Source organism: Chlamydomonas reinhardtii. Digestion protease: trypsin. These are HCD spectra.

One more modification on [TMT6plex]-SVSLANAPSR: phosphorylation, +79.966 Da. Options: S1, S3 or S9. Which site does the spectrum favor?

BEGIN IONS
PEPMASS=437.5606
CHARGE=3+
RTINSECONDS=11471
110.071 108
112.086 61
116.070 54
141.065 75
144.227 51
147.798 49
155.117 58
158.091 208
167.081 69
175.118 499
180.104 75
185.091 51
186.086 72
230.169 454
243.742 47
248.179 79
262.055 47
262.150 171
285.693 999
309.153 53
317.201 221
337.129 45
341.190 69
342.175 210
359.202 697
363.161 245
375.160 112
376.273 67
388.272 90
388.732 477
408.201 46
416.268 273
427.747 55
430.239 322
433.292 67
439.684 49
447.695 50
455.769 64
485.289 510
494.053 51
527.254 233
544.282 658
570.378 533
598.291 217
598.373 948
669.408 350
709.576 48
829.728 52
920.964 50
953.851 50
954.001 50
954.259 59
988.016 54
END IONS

The site that agrees with b1+ at 317.201 and b2+ at 416.268 is S3 and not S1. Looking at y3+ at 359.202, y4+ at 430.239 and y5+ at 544.282, the match is with S3, not with S9. site: S3 | peptide: [TMT6plex]-SVS[Phospho]LANAPSR.

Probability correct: 0.99
Explained peaks: 175.118 is y1+ +R; 262.150 is y2+ +S; 359.202 is y3+ +P; 180.104 is y3++; 430.239 is y4+ +A; 544.282 is y5+ +N; 317.201 is b1+ +[TMT6plex]-S; 416.268 is b2+ +V; 158.091 is y1-NH3+; 341.190 is y3-H2O+; 342.175 is y3-NH3+; 527.254 is y5-NH3+; 598.291 is y6-NH3+; 485.289 is b3-H3PO4+; 598.373 is b4-H3PO4+; 669.408 is b5-H3PO4+; 388.272 is a2+; 167.081 is PS-H2O internal; 185.091 is PS internal; 186.086 is AN internal; 112.086 is immonium R-NH3; 230.169 is tag ion